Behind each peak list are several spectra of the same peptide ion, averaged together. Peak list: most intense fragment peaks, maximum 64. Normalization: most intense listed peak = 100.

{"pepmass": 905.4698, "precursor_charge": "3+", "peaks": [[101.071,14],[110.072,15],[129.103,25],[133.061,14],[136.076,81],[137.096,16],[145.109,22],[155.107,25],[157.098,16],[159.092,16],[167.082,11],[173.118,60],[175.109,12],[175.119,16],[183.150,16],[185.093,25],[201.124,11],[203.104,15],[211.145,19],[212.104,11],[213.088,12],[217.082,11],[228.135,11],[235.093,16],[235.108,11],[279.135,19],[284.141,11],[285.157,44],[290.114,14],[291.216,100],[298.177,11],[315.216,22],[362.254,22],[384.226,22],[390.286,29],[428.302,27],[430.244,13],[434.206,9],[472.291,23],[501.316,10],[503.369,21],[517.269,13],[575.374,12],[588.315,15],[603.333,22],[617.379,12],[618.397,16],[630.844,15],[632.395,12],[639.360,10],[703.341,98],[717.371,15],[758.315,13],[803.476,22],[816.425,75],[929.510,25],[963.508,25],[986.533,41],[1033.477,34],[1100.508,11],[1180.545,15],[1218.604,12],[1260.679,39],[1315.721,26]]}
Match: [+144.1021]-DNTIDILGYSFAPSIC[+57.0215]GQDIVK[+144.1021]
Probability: 0.99
PTMs: an iTRAQ 4-plex tag on the N-terminus, carbamidomethylation on C16 and an iTRAQ 4-plex tag on K22
Explained intensity: 49%
Cleavages seen: 12 of 21
Residues whose order the peaks leave open: D1-I4, Y9-A12, P13-I15, G17-Q18
Labelled peaks:
m/z 101.071: Imm-Q
m/z 136.076: Imm-Y
m/z 145.109: whole tag
m/z 157.098: int PS-CO
m/z 167.082: int PS-H2O
m/z 185.093: int PS
m/z 201.124: int SI
m/z 235.108: int SF
m/z 291.216: y1+
m/z 298.177: int PSI
m/z 390.286: y2+
m/z 503.369: y3+
m/z 588.315: b4+
m/z 618.397: y4+
m/z 630.844: y10++
m/z 703.341: b5+
m/z 803.476: y6+
m/z 816.425: b6+
m/z 929.510: b7+
m/z 963.508: y7+
m/z 986.533: b8+
m/z 1260.679: y10+

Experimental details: The biological material was derived from Plasmodium falciparum. Fragmented by HCD.